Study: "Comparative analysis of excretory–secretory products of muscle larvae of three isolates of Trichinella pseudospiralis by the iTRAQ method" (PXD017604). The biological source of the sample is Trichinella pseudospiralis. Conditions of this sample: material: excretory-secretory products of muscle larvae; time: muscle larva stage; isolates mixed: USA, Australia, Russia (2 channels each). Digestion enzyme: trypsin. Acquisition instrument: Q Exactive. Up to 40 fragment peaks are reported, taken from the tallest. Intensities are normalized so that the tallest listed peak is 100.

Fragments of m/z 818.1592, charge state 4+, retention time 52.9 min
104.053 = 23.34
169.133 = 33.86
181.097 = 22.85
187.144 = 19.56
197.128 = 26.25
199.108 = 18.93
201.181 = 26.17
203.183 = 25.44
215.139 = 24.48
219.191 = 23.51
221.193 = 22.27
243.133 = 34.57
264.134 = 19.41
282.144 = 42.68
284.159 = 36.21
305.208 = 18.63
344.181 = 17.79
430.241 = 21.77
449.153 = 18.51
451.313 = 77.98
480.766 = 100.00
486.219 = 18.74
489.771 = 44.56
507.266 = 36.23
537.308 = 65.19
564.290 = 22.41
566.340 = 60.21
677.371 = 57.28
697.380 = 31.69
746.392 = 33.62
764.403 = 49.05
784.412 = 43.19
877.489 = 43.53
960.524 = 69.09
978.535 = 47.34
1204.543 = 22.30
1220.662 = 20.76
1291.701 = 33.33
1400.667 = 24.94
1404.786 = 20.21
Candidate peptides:
1. [iTRAQ8plex]-SDGLSLTLEALPTTC[Methylthio]PVSSDM[Oxidation]SMDK[iTRAQ8plex] selected as M+1 [0.60]
2. [iTRAQ8plex]-SDGLSLTLEALP[Oxidation]TTC[Methylthio]PVSSDMSMDK[iTRAQ8plex] selected as M+1 [0.20]
3. [iTRAQ8plex]-SDGLSLTLEALPTTC[Methylthio]P[Oxidation]VSSDMSMDK[iTRAQ8plex] selected as M+1 [0.10]
Precursor neutral mass: 3268.608 Da (M+1 peak)
Peak assignments for the leading candidate: 451.313 [y(1)] | 960.524 [b(7)-H2O] | 566.340 [y(2)] | 677.371 [b(4)] | 764.403 [b(5)] | 978.535 [b(7)] | 877.489 [b(6)] | 784.412 [y(4)] | 507.266 [b(2)] | 284.159 [PVS internal] | 243.133 [LE internal] | 169.133 [PV-CO internal] | 746.392 [b(5)-H2O] | 1291.701 [b(10)] | 697.380 [y(3)] | 197.128 [PV internal] | 215.139 [LT internal] | 104.053 [Imm-M] | 181.097 [PT-H2O internal] | 564.290 [b(3)] | 1220.662 [b(9)] | 1404.786 [b(11)] | 187.144 [LT-CO internal] | 199.108 [PT internal] | 486.219 [PVSSD internal] | 305.208 [cleaved tag] | 344.181 [TLE internal]